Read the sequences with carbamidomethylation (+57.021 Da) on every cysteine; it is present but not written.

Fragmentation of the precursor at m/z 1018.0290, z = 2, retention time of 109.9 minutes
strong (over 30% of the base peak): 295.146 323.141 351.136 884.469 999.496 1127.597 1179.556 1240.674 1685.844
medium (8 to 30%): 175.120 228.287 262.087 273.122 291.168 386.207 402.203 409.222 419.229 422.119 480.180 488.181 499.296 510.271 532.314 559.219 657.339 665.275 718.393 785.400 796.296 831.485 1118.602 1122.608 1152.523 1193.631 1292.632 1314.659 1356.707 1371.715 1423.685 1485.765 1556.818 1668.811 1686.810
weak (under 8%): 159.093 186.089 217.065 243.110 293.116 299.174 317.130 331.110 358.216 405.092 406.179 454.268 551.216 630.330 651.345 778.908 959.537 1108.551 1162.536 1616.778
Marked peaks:
m/z 651.345: y6
m/z 1179.556: y11
m/z 1292.632: y12
m/z 1423.685: y13
m/z 386.207: b4
m/z 499.296: b5
m/z 1162.536: y11-NH3
Assignment: LSGQLLMLPMNGEGQFTAK 90%
Molecular formula: C89H147N23O27S2; Precursor error: +7.7 ppm; Cleavages seen: 6 of 18; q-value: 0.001; Source protein: Hemolymph juvenile hormone binding protein (A0A8R1WFH9); Residues: 538-556; Taxon: Bombyx mori; Precursor neutral mass: 2034.043 Da

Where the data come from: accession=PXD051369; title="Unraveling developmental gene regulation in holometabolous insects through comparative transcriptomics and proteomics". organism=Bombyx mori. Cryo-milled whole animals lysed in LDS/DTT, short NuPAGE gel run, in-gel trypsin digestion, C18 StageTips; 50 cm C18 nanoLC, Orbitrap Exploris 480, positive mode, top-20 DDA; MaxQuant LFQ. The sample: material: whole animal; time: egg, freshly laid (white); stage: egg. Proteolysis: trypsin. Instrument = Orbitrap Exploris 480; fragmentation = HCD.